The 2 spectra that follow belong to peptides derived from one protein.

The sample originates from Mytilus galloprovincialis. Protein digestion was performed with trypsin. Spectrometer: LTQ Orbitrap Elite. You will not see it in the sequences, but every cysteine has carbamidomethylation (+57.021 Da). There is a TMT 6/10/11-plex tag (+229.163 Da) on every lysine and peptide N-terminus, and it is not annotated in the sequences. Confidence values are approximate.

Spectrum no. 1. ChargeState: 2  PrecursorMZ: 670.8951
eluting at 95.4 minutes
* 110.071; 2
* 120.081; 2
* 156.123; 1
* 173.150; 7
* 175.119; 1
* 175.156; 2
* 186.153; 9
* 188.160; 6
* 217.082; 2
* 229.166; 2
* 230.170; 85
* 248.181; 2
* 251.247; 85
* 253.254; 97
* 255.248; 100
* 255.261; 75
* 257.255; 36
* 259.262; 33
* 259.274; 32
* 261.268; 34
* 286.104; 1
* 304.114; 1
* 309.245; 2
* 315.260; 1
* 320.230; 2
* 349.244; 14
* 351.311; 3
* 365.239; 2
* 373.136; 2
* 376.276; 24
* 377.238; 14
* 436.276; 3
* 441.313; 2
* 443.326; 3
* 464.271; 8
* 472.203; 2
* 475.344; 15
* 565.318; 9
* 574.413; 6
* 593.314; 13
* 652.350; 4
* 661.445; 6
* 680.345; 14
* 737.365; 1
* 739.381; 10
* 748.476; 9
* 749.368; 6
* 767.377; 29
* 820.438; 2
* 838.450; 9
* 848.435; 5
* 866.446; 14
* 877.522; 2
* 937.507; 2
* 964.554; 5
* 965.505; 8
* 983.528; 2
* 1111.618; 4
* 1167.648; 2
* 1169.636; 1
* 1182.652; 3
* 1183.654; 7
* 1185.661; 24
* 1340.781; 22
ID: FSESSVVK, probability 99%
Fragment ions: [(376.276, "y1"), (475.344, "y2"), (574.413, "y3"), (661.445, "y4"), (748.476, "y5"), (877.522, "y6"), (964.554, "y7"), (377.238, "b1"), (464.271, "b2"), (593.314, "b3"), (680.345, "b4"), (767.377, "b5"), (866.446, "b6"), (965.505, "b7"), (749.368, "b5-H2O"), (848.435, "b6-H2O"), (349.244, "a1"), (436.276, "a2"), (565.318, "a3"), (652.350, "a4"), (739.381, "a5"), (838.450, "a6"), (1340.781, "parent"), (286.104, "int. SES-H2O"), (304.114, "int. SES"), (120.081, "Imm-F"), (230.170, "whole tag")]

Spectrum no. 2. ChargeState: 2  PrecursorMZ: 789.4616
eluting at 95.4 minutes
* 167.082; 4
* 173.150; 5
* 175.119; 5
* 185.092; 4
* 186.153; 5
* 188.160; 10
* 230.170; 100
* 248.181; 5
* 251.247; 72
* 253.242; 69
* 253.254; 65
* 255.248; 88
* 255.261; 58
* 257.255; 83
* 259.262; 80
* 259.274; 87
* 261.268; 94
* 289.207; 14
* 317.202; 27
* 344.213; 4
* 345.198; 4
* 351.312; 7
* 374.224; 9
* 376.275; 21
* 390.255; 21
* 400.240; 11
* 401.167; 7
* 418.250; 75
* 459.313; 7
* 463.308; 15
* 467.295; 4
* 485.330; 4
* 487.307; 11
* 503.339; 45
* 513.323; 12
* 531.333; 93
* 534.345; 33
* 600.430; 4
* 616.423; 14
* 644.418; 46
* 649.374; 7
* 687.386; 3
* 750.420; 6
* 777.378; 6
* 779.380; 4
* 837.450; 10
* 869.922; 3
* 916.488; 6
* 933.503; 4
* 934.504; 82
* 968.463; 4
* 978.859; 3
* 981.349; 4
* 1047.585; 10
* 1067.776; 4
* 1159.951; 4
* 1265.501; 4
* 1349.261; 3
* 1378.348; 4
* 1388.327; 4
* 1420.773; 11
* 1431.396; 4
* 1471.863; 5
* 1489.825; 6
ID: STIIPSTDASK, probability 99%
Fragment ions: [(376.275, "y1"), (463.308, "y2"), (534.345, "y3"), (649.374, "y4"), (750.420, "y5"), (837.450, "y6"), (934.504, "y7"), (1047.585, "y8"), (317.202, "b1"), (418.250, "b2"), (531.333, "b3"), (644.418, "b4"), (916.488, "y7-H2O"), (400.240, "b2-H2O"), (513.323, "b3-H2O"), (289.207, "a1"), (390.255, "a2"), (503.339, "a3"), (616.423, "a4"), (401.167, "int. PSTD"), (230.170, "whole tag")]

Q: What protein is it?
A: MRH domain-containing protein (MGAL_10B020092, A0A8B6GV17).

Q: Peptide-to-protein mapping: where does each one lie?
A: FSESSVVK (500-507), STIIPSTDASK (513-523).

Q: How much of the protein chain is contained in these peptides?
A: 19 of 778 residues covered (2%).